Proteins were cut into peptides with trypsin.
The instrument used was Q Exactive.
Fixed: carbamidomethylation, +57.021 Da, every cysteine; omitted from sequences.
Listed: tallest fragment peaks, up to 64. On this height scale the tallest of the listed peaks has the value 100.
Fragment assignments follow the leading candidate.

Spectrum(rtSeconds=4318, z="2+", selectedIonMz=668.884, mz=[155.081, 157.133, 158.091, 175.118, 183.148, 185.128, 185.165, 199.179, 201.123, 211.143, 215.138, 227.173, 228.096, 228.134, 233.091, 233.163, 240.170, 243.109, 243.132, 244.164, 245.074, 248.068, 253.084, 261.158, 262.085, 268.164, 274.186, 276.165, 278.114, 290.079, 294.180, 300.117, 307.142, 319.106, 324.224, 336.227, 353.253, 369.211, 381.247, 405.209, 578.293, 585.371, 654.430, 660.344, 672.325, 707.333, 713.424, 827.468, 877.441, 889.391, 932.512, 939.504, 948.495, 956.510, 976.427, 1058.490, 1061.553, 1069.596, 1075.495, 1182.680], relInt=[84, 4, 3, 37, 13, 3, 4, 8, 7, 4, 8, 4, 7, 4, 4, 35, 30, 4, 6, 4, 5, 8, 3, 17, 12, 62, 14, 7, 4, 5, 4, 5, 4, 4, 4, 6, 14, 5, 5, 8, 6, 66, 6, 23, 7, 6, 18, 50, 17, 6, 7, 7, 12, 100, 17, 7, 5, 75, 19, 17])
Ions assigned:
175.12  y1
274.19  y2
585.37  y5
713.42  y6
827.47  y7
956.51  y8
1069.60  y9
1182.68  y10
155.08  b2
268.16  b3
381.25  b4
158.09  y1-NH3
240.17  a3
353.25  a4
183.15  PI-CO internal
199.18  II-CO internal
211.14  PI internal
215.14  TI internal
227.17  II internal
243.11  NQ internal
243.13  IE internal
324.22  PII internal
Proposed peptide: GPIIENQPTIVR, 99%
Elemental formula: C59H101N17O18
Intensity explained: 67%
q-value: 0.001
Precursor neutral mass: 1335.753 Da
Residues the ladder does not order: G1-P2, P8-I10